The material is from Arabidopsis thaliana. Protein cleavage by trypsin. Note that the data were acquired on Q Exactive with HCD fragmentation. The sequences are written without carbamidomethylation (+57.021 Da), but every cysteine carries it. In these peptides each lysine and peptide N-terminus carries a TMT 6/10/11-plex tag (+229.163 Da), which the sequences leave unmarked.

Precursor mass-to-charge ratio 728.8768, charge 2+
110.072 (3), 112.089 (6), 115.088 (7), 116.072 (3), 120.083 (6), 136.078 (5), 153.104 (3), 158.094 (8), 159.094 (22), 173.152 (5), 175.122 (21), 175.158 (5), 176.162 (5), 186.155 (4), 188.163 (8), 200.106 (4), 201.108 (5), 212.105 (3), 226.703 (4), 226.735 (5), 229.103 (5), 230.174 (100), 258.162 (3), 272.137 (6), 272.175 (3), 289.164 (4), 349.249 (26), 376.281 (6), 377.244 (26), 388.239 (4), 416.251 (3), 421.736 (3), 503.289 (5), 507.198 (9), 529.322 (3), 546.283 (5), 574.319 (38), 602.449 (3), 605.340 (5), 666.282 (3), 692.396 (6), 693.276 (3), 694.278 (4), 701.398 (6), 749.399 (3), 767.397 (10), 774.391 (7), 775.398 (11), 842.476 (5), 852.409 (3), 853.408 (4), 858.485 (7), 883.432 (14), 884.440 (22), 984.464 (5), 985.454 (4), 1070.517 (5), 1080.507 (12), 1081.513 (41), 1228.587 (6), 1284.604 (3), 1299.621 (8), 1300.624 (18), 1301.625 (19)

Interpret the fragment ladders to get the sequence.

Precursor m/z 728.8768 at 2+ works out to 1455.739 Da neutral mass.

y ladder from the C-terminus, baseline water + proton = 19.018:
y1 175.122: +156.104 = R
y(n) 289.164: +114.042 = tentatively N, or G + G
y(n) 388.239: +99.075 = V
y(n) 574.319: +186.080 = W
y(n) 852.409: +278.090 = a gap, perhaps D + Y, or F + M, or M + M(+15.99)
y(n) 1080.507: +228.098 = a gap, perhaps D + L/I, or E + V, or M + P, or N + N
Delta mass, final y ion to intact peptide (MH+): 376.24 = F with the terminal +229.16

b-ion ladder, read starting at the N-terminus, from a single proton (1.007):
b1 377.244: +376.237 = F with the terminal +229.16
b3 605.340: +228.096 = a gap, perhaps D + L/I, or E + V, or M + P, or N + N
b5 883.432: +278.092 = a gap, perhaps D + Y, or F + M, or M + M(+15.99)

Reading, N- to C-terminus: F(228.096 Da)(278.092 Da)WV(114.042 Da)R (unresolved stretches are given as masses).

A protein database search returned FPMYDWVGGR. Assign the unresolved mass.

- PM: calculated 228.093, observed 228.096
- YD: calculated 278.090, observed 278.092
- GG: calculated 114.043, observed 114.042
Peptide mass: 1455.717 Da (calculated).

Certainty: very strong, 99%
Labelled peaks: y1 at 175.12, y3 at 289.16, y4 at 388.24, y5 at 574.32, y7 at 852.41, y9 at 1080.51, b1 at 377.24, b3 at 605.34, b5 at 883.43, y1-NH3 at 158.09, y3-NH3 at 272.14, a1 at 349.25, int(PMYD) at 507.20, int(PMYDW) at 693.28, imm. R-NH3 at 112.09, imm. F at 120.08, imm. Y at 136.08, imm. W at 159.09, whole tag at 230.17